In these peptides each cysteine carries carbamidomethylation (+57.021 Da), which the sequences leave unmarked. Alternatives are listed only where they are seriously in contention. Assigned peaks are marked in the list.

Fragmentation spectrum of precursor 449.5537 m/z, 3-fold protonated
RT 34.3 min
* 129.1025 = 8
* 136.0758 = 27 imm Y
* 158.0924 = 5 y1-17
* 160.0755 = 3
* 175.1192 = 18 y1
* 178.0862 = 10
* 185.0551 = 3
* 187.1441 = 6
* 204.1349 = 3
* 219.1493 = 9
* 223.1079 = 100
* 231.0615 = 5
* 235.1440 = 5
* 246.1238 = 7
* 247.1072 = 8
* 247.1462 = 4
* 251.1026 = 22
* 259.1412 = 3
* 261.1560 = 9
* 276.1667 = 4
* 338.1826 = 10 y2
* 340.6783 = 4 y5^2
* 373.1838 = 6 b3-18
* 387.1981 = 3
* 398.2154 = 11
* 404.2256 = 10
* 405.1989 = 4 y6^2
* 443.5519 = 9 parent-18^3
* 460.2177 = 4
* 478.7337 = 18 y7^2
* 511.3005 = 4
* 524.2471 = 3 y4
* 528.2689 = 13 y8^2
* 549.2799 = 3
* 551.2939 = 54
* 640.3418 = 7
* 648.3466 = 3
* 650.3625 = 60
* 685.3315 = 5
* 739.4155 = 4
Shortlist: {"QYVFERGEYR": "almost certain, 99%"}
Chemical formula: C61H87N17O18 | Matched intensity: 24% | Backbone bonds with an ion: 7 of 9 | Organism: Homo sapiens | Precursor neutral mass: 1345.639 Da | Stretches of unproven order: Q1-Y2, G7-E8

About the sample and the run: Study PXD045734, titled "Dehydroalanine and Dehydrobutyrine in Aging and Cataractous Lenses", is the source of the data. Organism of origin: Homo sapiens. Sample details: material: lens fiber cells; extract: urea-insoluble fraction; lens region: cortex. The proteins were cleaved with trypsin. How were the spectra acquired? On Q Exactive, using HCD.